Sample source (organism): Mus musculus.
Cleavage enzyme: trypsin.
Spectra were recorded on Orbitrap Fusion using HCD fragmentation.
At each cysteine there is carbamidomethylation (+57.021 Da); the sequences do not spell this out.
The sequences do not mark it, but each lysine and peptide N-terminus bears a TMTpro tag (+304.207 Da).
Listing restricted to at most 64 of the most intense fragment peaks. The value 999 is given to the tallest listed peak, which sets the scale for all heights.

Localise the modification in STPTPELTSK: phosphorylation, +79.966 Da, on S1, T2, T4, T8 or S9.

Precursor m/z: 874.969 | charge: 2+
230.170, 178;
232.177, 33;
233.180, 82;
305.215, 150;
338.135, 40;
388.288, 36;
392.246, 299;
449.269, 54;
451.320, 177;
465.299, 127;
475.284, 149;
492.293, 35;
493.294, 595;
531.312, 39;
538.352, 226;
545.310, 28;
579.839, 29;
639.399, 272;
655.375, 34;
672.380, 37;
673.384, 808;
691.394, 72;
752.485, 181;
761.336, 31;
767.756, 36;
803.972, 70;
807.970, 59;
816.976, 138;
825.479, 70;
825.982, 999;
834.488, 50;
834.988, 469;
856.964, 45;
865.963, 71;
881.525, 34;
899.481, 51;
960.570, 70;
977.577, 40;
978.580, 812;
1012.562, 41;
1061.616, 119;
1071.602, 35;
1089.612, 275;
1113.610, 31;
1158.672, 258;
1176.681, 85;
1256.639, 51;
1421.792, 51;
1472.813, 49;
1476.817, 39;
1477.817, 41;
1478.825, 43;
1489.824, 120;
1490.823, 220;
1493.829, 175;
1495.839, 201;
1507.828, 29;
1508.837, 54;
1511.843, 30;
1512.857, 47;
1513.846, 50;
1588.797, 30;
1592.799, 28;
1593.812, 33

The modification is on T4: STPT(ph)PELTSK. b2+ at 493.294 and y8+ at 1256.639 can be explained by T4 but not by T2. The modification must be on T4, not on S1, to fit b1+ at 392.246, b2+ at 493.294 and y8+ at 1256.639. y3+ at 639.399, y4+ at 752.485 and y6+ at 978.580 can be matched with the modification on T4, but not with it on T8.

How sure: firm, 99%
Peak labels:
451.320	y1+
538.352	y2+
639.399	y3+
752.485	y4+
881.525	y5+
978.580	y6+
1256.639	y8+
392.246	b1+
493.294	b2+
960.570	y6-H2O+
1061.616	y7-H3PO4+
531.312	y7-H3PO4++
1158.672	y8-H3PO4+
579.839	y8-H3PO4++
475.284	b2-H2O+
673.384	b4-H3PO4+
899.481	b6-H3PO4+
1012.562	b7-H3PO4+
1113.610	b8-H3PO4+
465.299	a2+
825.982	precursor-H3PO4++
865.963	precursor-H2O++
305.215	intact tag